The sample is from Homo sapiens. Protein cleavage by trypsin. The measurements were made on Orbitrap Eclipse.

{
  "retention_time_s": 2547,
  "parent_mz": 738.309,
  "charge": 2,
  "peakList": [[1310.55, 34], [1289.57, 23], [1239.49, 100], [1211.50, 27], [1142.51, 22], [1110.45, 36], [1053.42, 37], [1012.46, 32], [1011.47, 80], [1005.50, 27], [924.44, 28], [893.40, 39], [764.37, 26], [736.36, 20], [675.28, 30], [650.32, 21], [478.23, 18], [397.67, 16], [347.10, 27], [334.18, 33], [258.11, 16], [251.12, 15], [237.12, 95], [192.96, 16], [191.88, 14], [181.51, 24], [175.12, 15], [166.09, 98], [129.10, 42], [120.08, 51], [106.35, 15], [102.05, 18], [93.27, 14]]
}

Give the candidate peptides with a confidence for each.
{"KYGETANEC[Carbamidomethyl]GEAF": "99%"}

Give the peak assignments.
y1: 166.09
y2: 237.12
b4: 478.23
b6: 650.32
b7: 764.37
b8: 893.40
b9: 1053.42
b10: 1110.45
b11: 1239.49
b12: 1310.55
a11: 1211.50
int. GEA: 258.11
int. EC[Carbamidomethyl]G: 347.10
immonium E: 102.05
immonium F: 120.08

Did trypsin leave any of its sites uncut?
1 (after K1).

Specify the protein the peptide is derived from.
Nuclear autoantigenic sperm protein (NASP, P49321), residues 76 to 88.

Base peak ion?
The peak at m/z 1239.49 comes from b11, that is, the first 11 residues (KYGETANECGE), charge 1+.